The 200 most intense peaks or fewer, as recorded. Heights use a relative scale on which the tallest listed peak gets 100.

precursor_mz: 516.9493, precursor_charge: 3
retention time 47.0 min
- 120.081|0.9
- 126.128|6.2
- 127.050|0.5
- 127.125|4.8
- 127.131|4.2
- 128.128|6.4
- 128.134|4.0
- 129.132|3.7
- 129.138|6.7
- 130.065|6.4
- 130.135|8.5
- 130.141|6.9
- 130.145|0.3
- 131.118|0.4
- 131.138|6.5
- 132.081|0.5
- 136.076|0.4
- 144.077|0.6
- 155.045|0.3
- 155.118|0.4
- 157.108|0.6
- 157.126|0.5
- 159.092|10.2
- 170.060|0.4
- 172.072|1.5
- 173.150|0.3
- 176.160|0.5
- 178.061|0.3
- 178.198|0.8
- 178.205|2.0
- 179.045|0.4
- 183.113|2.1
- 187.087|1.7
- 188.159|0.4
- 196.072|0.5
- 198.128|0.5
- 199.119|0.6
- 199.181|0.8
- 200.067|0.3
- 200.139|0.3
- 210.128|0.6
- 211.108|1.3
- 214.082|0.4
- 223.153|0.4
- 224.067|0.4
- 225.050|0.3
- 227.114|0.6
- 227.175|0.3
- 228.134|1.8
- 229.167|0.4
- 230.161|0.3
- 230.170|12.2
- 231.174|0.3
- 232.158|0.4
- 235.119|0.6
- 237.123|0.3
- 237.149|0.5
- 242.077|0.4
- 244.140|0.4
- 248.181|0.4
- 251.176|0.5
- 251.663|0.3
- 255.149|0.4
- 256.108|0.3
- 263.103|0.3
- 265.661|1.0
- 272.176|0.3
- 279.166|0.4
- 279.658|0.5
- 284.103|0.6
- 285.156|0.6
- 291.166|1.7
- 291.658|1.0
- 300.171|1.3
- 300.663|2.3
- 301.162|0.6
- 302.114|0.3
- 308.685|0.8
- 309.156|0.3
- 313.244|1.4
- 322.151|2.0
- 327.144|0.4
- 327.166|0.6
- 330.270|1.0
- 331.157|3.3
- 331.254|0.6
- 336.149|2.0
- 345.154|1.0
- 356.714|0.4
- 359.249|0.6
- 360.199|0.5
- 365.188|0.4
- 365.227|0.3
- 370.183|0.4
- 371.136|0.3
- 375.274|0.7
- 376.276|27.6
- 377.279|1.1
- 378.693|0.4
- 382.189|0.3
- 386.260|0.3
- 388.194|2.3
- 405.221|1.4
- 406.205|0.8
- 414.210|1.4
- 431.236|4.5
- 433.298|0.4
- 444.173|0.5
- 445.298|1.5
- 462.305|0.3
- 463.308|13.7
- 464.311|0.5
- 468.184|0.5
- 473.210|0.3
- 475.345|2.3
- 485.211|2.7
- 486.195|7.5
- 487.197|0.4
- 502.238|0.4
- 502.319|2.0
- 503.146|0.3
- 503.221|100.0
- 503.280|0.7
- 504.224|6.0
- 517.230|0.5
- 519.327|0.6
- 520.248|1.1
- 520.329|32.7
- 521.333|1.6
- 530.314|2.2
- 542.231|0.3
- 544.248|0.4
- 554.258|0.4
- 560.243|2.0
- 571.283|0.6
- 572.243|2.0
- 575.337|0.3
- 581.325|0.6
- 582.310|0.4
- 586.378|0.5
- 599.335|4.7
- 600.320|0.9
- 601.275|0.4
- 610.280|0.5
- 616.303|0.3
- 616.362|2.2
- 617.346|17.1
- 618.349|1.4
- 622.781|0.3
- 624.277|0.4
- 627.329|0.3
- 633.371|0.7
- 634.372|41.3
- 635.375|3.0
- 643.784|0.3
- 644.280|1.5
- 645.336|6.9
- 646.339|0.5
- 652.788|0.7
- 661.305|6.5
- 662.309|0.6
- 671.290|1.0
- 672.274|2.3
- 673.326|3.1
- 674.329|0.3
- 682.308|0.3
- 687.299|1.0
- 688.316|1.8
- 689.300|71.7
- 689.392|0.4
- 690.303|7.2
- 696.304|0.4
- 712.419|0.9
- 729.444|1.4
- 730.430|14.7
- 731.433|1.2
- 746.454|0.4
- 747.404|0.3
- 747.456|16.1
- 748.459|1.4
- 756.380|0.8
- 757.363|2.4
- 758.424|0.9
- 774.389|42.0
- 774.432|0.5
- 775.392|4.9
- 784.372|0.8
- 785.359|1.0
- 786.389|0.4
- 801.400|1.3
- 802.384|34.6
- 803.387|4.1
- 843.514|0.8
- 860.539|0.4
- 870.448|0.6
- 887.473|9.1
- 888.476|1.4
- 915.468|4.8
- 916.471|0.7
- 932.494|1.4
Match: RSGSDWILNGSK(tmt), 99%
PTMs: a TMT 6/10/11-plex tag on K12; Intensity explained: 84%; Cleavages seen: 9 of 11; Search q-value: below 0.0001; Source protein: Long-chain specific acyl-CoA dehydrogenase, mitochondrial (Acadl, P51174); Measured neutral mass: 1547.826 Da; Residues whose order the peaks leave open: R1-S2, G3-S4
Assigned peaks: b5 = 503.221 | b6 = 689.300 | a7 = 774.389 | y4 = 634.372 | b7 = 802.384 | y3 = 520.329 | y1 = 376.276 | y4-NH3 = 617.346 | y5 = 747.456 | y5-NH3 = 730.430 | y2 = 463.308 | whole tag = 230.170 | W immonium = 159.092 | a8 = 887.473 | reporter = 130.135 | b5-NH3 = 486.195 | b6 isotope = 690.303 | reporter = 130.141 | reporter = 129.138 | a6 = 661.305 | reporter = 131.138 | reporter = 128.128 | reporter = 126.128 | b5 isotope = 504.224 | a7 isotope = 775.392 | reporter = 127.125 | b8 = 915.468 | reporter = 127.131 | b7 isotope = 803.387 | reporter = 128.134 | reporter = 129.132 | y4 isotope = 635.375 | b5-H2O = 485.211 | b6-NH3 = 672.274 | b4 = 388.194 | y4-H2O = 616.362 | b6-H2O 2+ = 336.149 | y3-H2O = 502.319 | int. LN = 228.134 | y3 isotope = 521.333 | int. NG = 172.072 | y2-H2O = 445.298 | y5-H2O = 729.444 | a8 isotope = 888.476 | y4-NH3 isotope = 618.349 | y5 isotope = 748.459 | int. WI = 300.171 | y5-NH3 isotope = 731.433 | y1 isotope = 377.279 | b6-H2O = 671.290 | b6 2+ = 345.154 | b7-NH3 = 785.359 | int. IL-CO = 199.181 | y6-NH3 = 843.514 | b7-H2O = 784.372 | y4-H2O 2+ = 308.685 | b8 isotope = 916.471 | int. NG-CO = 144.077 | a6 isotope = 662.309 | y8 2+ = 581.325 | b2-NH3 = 227.114 | int. LNG = 285.156 | y1-NH3 = 359.249 | y2 isotope = 464.311 | a4 = 360.199 | y2-H2O 2+ = 223.153 | b5-NH3 isotope = 487.197 | b4-H2O = 370.183 | b2 = 244.140 | y6 = 860.539 | y2 2+ = 232.158 | whole tag isotope = 231.174 | int. DW = 302.114 | int. IL = 227.175 | int. WI-CO = 272.176 | reporter = 130.145 | int. LN-CO = 200.139 | y3-H2O 2+ = 251.663 | y5-H2O 2+ = 365.227

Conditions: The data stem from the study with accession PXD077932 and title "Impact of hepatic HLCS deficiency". Source organism: Mus musculus. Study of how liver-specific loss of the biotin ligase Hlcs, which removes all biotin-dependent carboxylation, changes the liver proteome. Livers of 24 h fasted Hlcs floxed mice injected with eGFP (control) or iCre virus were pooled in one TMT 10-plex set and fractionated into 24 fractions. Experimental condition: run type: fraction series; material: liver; genotype: Hlcs floxed; time: 24 h fasted; tmt mix: eGFP-injected control and iCre-injected Hlcs liver knockout; fraction: 13. The sample was digested using trypsin. Acquisition: HCD on Orbitrap Fusion Lumos.